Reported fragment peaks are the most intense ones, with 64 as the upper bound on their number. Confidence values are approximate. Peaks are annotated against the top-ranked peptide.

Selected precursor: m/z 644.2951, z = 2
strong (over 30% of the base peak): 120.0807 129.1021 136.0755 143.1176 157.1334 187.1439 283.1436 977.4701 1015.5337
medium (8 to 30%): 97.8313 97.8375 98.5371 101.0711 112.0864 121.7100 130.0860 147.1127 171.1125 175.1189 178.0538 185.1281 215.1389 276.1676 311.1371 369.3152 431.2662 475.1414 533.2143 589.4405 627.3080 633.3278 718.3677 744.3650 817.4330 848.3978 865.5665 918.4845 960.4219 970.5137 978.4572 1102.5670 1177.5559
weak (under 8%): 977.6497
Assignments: 175.1189 is y1+ | 276.1676 is y2+ | 633.3278 is y5+ | 848.3978 is y7+ | 977.4701 is y8+ | 311.1371 is b2+ | 960.4219 is y8-NH3+ | 283.1436 is a2+ | 112.0864 is R-NH3 immonium | 120.0807 is F immonium | 136.0755 is Y immonium
Shortlist:
#1 YFENTEDITR | near certain
Formula: C56H82N14O21 | Calculated mass: 1286.5779 Da | Intensity explained: 35% | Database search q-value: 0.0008 | Precursor neutral mass: 1286.576 Da | Residues the ladder does not order: Y1-F2, N4-T5, E6-I8

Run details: The sample was taken from Flavobacterium johnsoniae. Protein digestion was performed with trypsin. The measurements were made on Q Exactive Plus. Fragments with a clear isotope pattern were recalculated as singly charged ions.